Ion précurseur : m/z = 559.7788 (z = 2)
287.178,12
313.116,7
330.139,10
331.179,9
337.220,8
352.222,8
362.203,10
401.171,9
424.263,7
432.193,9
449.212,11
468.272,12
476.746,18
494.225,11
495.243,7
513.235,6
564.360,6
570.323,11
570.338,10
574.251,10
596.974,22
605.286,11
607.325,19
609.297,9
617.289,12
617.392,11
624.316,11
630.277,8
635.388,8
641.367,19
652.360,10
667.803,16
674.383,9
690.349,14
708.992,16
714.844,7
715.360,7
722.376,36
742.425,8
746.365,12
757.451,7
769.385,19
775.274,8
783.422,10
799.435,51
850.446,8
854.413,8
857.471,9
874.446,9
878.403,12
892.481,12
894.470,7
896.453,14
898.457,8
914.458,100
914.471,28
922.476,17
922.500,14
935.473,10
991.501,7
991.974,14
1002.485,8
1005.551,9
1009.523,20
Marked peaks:
570.32  y4
641.37  y5
742.43  y6
799.44  y7
914.46  y8
896.45  y8-H2O
Sequence: GFDGTAFIYK (secure)
Modified residues: none
Calculated monoisotopic mass: 1117.5444 Da
Matched intensity: 23%
Backbone bonds with an ion: 5 of 9
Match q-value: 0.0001
Measured neutral mass: 1117.543 Da

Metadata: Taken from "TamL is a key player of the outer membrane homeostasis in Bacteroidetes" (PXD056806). This one is from Flavobacterium johnsoniae. Sample details: medium: CYE medium. The protease used was trypsin. Source instrument: timsTOF Pro.